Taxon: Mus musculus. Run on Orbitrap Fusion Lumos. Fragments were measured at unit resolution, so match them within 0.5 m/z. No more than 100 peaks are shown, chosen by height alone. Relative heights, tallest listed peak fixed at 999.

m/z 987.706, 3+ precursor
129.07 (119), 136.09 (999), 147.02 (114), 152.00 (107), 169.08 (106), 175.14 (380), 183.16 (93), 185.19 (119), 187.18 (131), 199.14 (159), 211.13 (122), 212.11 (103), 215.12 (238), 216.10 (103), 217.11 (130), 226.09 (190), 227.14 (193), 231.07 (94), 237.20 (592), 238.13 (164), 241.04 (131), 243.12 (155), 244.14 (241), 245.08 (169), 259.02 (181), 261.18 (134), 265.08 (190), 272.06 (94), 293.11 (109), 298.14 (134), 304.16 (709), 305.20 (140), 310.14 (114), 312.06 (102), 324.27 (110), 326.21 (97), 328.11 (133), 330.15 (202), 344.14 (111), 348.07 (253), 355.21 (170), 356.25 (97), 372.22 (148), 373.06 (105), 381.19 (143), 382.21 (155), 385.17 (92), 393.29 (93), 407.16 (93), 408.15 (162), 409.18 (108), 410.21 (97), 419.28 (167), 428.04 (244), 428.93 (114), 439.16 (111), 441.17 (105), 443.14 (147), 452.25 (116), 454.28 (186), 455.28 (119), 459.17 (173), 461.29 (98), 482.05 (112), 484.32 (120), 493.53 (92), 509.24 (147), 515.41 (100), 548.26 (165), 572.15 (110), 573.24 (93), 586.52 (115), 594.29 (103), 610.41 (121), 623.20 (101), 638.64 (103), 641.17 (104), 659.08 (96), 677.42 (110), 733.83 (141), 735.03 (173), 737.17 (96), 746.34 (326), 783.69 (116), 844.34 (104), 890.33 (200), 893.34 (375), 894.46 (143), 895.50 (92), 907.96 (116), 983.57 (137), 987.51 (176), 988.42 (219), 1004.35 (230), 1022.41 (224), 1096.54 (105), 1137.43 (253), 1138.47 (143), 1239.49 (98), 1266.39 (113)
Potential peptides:
1. TYEDMTLEELEENEDEFS[+79.9663]EEDER: 99%
Modified residues: phosphorylation on S18
Source protein: Phosducin-like protein 3 (Pdcl3, Q8BVF2)
Precursor neutral mass: 2960.096 Da
Stretches of unproven order: T1-Y2, E3-D4, M5-F17
Matched peaks: 136.09 immonium Y, 175.14 y(1), 237.20 a(2), 265.08 b(2), 304.16 y(2), 419.28 y(3), 509.24 b(4), 548.26 y(4), 677.42 y(5), 746.34 y(6)-H3PO4, 844.34 y(6), 893.34 y(7)-H3PO4, 894.46 y(7)-H3PO4+i, 1022.41 y(8)-H3PO4, 1137.43 y(9)-H3PO4, 1138.47 y(9)-H3PO4+i, 1266.39 y(10)-H3PO4